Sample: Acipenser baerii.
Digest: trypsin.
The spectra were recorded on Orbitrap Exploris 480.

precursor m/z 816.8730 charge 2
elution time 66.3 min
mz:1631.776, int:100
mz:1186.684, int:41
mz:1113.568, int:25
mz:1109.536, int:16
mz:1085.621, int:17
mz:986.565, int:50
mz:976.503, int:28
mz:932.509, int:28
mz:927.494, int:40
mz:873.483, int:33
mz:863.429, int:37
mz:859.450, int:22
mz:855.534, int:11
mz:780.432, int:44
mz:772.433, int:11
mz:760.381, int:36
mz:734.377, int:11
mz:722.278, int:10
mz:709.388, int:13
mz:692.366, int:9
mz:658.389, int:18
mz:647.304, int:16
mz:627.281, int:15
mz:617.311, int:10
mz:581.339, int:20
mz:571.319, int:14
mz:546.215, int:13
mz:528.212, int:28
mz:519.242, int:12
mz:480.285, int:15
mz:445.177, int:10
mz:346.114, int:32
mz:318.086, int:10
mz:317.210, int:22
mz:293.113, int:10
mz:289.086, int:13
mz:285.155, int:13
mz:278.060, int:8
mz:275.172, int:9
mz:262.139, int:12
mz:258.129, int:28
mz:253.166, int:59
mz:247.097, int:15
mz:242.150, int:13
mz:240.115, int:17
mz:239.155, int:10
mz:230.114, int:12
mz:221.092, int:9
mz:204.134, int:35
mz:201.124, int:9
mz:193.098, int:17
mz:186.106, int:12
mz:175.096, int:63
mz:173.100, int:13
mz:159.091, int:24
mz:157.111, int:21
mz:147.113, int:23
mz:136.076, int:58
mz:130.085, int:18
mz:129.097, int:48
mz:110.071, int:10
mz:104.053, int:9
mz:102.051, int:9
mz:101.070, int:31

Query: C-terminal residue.
Residue: lysine (K).

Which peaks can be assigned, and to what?
immonium Q: 101.07
immonium M: 104.05
y1-NH3: 130.09
immonium Y: 136.08
y1: 147.11
immonium W: 159.09
y2: 204.13
y4: 480.29
y5: 581.34
y6-NH3: 692.37
y6: 709.39
y7: 780.43
y8: 927.49
y9: 1113.57

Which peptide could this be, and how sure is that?
1) AMDSDWFAQTYIGK | 99%

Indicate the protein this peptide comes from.
Trifunctional enzyme subunit beta, mitochondrial (EOD39_14722, A0A662YMH9, Acipenser ruthenus), residues 360 to 373; the same sequence is also encoded elsewhere (other genes: 1).

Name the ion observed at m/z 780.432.
m/z 780.432 represents y7, namely the last 7 residues (AQTYIGK), charge 1+.

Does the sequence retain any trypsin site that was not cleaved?
Count: 0.